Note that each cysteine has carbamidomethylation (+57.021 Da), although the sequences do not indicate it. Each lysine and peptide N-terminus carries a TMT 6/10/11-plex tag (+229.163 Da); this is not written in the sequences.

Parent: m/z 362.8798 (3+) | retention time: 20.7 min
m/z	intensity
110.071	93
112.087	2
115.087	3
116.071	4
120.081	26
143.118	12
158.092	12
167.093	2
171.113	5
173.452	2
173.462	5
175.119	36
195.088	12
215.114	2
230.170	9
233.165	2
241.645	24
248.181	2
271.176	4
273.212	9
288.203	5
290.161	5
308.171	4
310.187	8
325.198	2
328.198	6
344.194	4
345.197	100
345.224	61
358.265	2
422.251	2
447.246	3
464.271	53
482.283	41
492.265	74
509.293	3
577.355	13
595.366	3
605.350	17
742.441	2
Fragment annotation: [(110.071, "imm(H)"), (112.087, "imm(R-NH3)"), (120.081, "imm(F)"), (143.118, "internal GL-CO"), (158.092, "y1-NH3"), (167.093, "internal HG-CO"), (171.113, "internal GL"), (175.119, "y1"), (195.088, "internal HG"), (230.170, "cleaved tag"), (241.645, "y4++"), (271.176, "y2-NH3"), (288.203, "y2"), (308.171, "internal IHG"), (328.198, "y3-NH3"), (345.197, "b1"), (345.224, "y3"), (464.271, "a2"), (482.283, "y4"), (492.265, "b2"), (577.355, "a3"), (595.366, "y5"), (605.350, "b3"), (742.441, "y6")]
Candidate sequences:
1. N[+0.9840]FIHGLR | confident, 99%
Calculated monoisotopic mass: 1085.6185 Da
Precursor mass error: -0.8 ppm
Backbone bonds with an ion: 6 of 6
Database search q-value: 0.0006
Protein's organism: Homo sapiens
Observed mass: 1085.618 Da
Order not fixed by the main ion series: none

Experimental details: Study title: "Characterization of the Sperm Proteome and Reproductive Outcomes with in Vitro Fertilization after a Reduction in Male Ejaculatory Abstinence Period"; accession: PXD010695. organism=Homo sapiens. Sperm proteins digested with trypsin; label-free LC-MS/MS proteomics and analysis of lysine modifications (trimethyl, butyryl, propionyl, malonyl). Recorded for this sample: material: sperm from semen; clinical group: normal. Proteolysis was carried out with trypsin. Fragmentation: HCD; instrument: Orbitrap Fusion.